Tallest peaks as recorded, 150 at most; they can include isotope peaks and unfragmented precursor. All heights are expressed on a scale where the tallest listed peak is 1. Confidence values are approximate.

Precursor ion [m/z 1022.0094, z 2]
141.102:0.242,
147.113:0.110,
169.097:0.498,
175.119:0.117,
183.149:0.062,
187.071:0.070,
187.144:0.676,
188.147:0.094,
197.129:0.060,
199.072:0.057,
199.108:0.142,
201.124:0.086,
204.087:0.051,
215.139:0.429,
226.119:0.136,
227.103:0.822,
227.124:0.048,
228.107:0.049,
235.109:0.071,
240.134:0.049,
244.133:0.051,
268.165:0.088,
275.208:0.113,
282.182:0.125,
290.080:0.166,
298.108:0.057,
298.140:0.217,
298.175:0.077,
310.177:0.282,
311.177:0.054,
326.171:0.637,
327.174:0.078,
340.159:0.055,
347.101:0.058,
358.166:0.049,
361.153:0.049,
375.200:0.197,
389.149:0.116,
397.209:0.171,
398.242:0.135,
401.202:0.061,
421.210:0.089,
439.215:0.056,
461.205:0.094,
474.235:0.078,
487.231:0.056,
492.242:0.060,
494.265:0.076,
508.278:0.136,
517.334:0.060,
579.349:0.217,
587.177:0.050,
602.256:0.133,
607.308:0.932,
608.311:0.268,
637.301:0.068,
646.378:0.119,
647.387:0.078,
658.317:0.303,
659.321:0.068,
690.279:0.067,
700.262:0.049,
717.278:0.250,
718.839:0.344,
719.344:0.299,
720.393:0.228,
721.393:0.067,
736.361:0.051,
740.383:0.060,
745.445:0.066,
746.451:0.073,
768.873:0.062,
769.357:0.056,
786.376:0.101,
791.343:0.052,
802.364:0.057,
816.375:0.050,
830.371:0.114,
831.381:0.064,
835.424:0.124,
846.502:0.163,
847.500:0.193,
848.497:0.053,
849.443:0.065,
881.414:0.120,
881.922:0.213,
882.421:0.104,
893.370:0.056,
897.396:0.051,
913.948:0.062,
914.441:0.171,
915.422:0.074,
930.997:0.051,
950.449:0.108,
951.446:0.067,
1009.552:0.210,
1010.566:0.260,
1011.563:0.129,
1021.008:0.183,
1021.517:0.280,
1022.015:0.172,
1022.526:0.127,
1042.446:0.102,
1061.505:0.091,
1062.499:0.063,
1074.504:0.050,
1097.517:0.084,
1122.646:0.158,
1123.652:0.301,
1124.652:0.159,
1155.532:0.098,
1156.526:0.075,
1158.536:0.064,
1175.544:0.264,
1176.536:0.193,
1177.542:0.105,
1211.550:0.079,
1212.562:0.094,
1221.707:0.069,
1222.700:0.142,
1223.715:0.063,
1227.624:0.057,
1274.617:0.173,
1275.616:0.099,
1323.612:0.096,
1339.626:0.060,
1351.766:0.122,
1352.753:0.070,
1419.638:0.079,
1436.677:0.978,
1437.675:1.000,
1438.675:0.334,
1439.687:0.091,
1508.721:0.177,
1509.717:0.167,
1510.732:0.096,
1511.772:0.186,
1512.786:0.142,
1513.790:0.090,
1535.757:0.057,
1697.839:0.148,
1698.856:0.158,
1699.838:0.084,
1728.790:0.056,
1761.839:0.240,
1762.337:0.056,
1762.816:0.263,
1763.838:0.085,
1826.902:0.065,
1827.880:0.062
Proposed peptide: APIPEVPQNFDDIPAEYK (near certain)
Calculated mass: 2041.9997 Da
Share of listed intensity explained: 42%
Bonds covered: 14 of 17
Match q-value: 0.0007
Residues whose order the peaks leave open: A1-P2, P4-E5, P14-A15
Ion assignments:
a(2) 141.102
y(1) 147.113
b(2) 169.097
b(3) 282.182
internal PAE 298.140
y(2) 310.177
y(2) M+1 311.177
internal PEV 326.171
internal PEV M+1 327.174
internal DIPA 397.209
y(3)-H2O 421.210
y(3) 439.215
internal PAEY 461.205
internal PQNF 487.231
y(4)-H2O 492.242
b(5) 508.278
internal PQNFD 602.256
y(5) 607.308
y(5) M+1 608.311
y(12)(2+) 718.839
y(12)(2+) M+1 719.344
y(6) 720.393
y(6) M+1 721.393
y(7) 835.424
y(15)(2+) 881.414
y(15)(2+) M+1 881.922
y(15)(2+) M+2 882.421
y(8) 950.449
y(8) M+1 951.446
parent(2+) 1022.015
parent(2+) M+1 1022.526
y(9) 1097.517
y(10) 1211.550
y(10) M+1 1212.562
b(12) 1323.612
y(11) 1339.626
y(12)-NH3 1419.638
y(12) 1436.677
y(12) M+1 1437.675
y(12) M+2 1438.675
y(12) M+3 1439.687
y(15) 1761.839

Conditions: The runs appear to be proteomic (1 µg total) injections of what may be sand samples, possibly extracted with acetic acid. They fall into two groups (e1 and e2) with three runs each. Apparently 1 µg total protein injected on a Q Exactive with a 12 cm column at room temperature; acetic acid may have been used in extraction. Proteolysis: trypsin. Fragmentation used: HCD.